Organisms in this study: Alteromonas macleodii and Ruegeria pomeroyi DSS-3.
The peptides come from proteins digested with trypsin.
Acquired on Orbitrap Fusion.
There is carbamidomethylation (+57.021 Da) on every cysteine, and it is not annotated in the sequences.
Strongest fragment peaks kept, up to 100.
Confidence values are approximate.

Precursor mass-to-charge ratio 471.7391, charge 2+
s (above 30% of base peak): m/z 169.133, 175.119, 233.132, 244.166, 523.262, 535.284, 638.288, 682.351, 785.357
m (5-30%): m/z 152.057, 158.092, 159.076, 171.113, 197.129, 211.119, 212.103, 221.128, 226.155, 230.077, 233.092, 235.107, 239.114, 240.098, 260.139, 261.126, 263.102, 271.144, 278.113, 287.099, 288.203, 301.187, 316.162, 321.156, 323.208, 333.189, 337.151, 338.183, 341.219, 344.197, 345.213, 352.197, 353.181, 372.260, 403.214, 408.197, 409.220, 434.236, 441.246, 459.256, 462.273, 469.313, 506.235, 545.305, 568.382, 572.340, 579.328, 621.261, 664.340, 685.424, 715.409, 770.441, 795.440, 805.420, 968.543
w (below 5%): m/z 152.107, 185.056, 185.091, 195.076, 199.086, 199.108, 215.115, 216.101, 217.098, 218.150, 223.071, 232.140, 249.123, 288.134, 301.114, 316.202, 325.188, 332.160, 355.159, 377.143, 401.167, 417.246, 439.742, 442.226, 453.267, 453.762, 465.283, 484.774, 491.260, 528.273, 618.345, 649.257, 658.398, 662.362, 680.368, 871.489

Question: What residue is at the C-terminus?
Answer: Arginine, R.

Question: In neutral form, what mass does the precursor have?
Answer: It is 941.464 Da, since (m/z − 1.00728) × 2 gives that value.

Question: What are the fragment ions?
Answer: 158.09 y1-NH3, 175.12 y1, 197.13 b2-CH4SO, 215.12 y2-NH3, 232.14 y2, 233.13 a2, 261.13 b2, 316.16 y3-NH3, 333.19 y3, 344.20 b3-CH4SO, 408.20 b3, 434.24 y4, 439.74 p-CH4SO²⁺, 535.28 y5, 664.34 y6-H2O, 682.35 y6, 795.44 y7

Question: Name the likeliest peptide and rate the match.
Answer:
1) M(ox)IFTTTGR [very high, 99%]
Probable co-eluting peptide: QQLLNTPK, 2+, precursor 471.27. Ions: 244.17 y2, 345.21 y3, 459.26 y4, 572.34 y5, 685.42 y6